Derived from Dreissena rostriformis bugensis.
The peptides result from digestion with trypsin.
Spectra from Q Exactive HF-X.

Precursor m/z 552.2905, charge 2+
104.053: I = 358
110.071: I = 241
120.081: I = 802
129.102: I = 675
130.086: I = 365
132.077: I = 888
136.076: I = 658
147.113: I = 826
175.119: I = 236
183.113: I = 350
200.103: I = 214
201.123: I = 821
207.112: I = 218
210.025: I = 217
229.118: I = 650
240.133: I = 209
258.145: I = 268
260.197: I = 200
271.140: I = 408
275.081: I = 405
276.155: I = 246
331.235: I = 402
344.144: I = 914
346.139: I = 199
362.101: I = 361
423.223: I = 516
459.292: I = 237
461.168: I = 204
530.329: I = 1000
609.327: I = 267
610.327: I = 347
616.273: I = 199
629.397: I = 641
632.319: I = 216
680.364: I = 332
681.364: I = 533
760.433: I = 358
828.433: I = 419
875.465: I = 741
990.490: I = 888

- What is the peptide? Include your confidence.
  IDDMVAQALK
Match confidence: 0.99

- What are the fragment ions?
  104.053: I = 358 M immonium
110.071: I = 241 unassigned
120.081: I = 802 unassigned
129.102: I = 675 y1-H2O
130.086: I = 365 y1-NH3
132.077: I = 888 unassigned
136.076: I = 658 unassigned
147.113: I = 826 y1
175.119: I = 236 unassigned
183.113: I = 350 unassigned
200.103: I = 214 int. AQ
201.123: I = 821 a2
207.112: I = 218 unassigned
210.025: I = 217 unassigned
229.118: I = 650 b2
240.133: I = 209 unassigned
258.145: I = 268 unassigned
260.197: I = 200 y2
271.140: I = 408 int. AQA
275.081: I = 405 unassigned
276.155: I = 246 unassigned
331.235: I = 402 y3
344.144: I = 914 b3
346.139: I = 199 unassigned
362.101: I = 361 int. DDM
423.223: I = 516 unassigned
459.292: I = 237 y4
461.168: I = 204 int. DDMV
530.329: I = 1000 y5
609.327: I = 267 unassigned
610.327: I = 347 unassigned
616.273: I = 199 unassigned
629.397: I = 641 y6
632.319: I = 216 unassigned
680.364: I = 332 unassigned
681.364: I = 533 unassigned
760.433: I = 358 y7
828.433: I = 419 unassigned
875.465: I = 741 y8
990.490: I = 888 y9

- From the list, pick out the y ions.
  y1, y2, y3, y4, y5, y6, y7, y8 and y9.

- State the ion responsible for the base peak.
  Ion: y5. m/z: 530.329. Corresponds to the last 5 residues (AQALK), charge 1+.

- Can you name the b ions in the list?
  b2 and b3.

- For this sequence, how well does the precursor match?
  The m/z should be 552.2919 in theory, so the error is -2.5 ppm.